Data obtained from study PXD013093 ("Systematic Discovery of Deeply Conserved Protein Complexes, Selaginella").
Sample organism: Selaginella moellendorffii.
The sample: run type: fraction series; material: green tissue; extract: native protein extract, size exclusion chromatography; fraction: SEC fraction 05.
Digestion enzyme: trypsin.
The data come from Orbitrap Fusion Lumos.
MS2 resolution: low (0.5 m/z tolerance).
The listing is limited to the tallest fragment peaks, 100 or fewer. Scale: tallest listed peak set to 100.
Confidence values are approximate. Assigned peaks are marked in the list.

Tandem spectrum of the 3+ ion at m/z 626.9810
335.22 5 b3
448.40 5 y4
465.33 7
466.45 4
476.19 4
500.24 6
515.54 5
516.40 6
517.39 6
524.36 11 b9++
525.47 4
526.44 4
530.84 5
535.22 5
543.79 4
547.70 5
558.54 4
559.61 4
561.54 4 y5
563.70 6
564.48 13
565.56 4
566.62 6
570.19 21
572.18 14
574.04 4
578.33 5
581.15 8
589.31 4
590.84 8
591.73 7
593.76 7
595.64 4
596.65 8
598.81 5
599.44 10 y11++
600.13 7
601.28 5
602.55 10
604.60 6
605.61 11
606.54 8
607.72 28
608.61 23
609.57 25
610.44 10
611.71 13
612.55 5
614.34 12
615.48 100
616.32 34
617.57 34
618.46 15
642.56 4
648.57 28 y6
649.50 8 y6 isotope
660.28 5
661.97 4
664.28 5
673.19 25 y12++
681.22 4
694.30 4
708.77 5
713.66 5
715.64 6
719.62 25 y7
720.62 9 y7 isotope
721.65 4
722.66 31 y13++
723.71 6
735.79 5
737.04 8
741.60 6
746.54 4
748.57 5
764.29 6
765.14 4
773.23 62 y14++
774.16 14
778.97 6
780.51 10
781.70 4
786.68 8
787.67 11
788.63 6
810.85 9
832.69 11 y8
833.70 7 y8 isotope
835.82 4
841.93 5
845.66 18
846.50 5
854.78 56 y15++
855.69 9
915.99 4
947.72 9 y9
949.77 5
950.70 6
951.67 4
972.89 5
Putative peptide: GNYTVM(+15.99)HLDLASLDSVK
Reliability: 0.99
Mods: oxidation on M6
Precursor mass error: +1.0 ppm
Backbone bonds with an ion: 11 of 16
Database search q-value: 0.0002
Measured neutral mass: 1877.921 Da